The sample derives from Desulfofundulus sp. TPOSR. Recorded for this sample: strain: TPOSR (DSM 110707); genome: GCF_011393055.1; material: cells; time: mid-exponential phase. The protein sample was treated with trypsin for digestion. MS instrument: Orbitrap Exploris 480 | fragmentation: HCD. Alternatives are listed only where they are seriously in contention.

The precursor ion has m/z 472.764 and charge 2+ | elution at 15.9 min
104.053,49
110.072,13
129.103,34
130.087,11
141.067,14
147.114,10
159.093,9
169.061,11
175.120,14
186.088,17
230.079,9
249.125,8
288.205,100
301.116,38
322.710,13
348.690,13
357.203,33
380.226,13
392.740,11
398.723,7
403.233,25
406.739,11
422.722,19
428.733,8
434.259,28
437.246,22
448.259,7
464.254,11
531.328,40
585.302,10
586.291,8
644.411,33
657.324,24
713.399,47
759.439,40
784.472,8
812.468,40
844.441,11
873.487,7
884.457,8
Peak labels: 175.120 [y1 +R], 288.205 [y2 +L], 403.233 [y3 +D], 531.328 [y4 +K], 644.411 [y5 +L], 322.710 [y5^2+], 759.439 [y6 +D], 380.226 [y6^2+], 873.487 [y7 +N], 437.246 [y7^2+], 186.088 [b2 +AN], 301.116 [b3 +D], 657.324 [b6 +LKD], 428.733 [y7-NH3^2+], 169.061 [b2-NH3], 464.254 [prec-NH3^2+], 230.079 [internal ND]
Peptide call: ANDLKDLR (0.99)
Chemical formula: C39H69N13O14; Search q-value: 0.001; From protein: Formate--tetrahydrofolate ligase (fhs, A0A1M6DXT7); Protein positions: 230-237; Peptide ends: one end was not made by the enzyme; Order not shown by the fragments: none